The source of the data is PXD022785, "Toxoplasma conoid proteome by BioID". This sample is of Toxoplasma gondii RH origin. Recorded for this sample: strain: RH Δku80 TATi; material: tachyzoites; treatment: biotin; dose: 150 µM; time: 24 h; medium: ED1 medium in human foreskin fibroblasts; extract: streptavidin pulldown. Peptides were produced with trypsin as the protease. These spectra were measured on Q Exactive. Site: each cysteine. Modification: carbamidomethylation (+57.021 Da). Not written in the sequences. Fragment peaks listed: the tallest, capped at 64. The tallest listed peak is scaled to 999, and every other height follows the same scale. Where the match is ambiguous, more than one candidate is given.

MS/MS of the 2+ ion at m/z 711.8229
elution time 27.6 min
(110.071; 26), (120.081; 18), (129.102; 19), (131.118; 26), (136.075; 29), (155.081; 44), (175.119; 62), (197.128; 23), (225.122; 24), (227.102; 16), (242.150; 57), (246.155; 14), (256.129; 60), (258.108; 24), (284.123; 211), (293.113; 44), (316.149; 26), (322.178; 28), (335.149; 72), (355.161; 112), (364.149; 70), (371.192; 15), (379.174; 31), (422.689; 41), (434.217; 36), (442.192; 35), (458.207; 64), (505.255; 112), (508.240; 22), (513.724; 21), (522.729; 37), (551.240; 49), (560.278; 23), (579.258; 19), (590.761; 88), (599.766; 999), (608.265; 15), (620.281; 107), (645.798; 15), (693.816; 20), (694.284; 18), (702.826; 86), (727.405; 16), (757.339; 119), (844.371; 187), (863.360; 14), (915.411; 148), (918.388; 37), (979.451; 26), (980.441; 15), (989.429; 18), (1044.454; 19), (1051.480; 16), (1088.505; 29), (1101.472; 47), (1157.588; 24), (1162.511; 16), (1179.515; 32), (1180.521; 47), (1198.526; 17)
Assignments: y1 at 175.119 | y2 at 335.149 | y3 at 434.217 | y4 at 505.255 | y5 at 620.281 | y6 at 757.339 | y6²⁺ at 379.174 | y7 at 844.371 | y7²⁺ at 422.689 | y8 at 915.411 | y8²⁺ at 458.207 | y9 at 1044.454 | y9²⁺ at 522.729 | y10 at 1101.472 | y10²⁺ at 551.240 | y11 at 1198.526 | y11²⁺ at 599.766 | b2 at 225.122 | b3 at 322.178 | b5 at 508.240 | b9 at 918.388 | b10 at 989.429 | b11 at 1088.505 | y9-H2O²⁺ at 513.724 | y11-H2O at 1180.521 | y11-H2O²⁺ at 590.761 | a2 at 197.128 | precursor-H2O²⁺ at 702.826 | int PG at 155.081 | int GEA at 258.108 | int PGE at 284.123 | int PGEA at 355.161 | int PGEAS at 442.192 | immonium H at 110.071
Matches: {"[Gln->pyro-Glu]-QLPGEASHDAVCR": 0.99}
Mods: cyclisation to pyroglutamate on the N-terminus
Theoretical neutral mass: 1421.6358 Da
Precursor mass error: -3.2 ppm
Share of listed intensity explained: 82%
Cleavages seen: 11 of 12
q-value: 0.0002
Organism: Toxoplasma gondii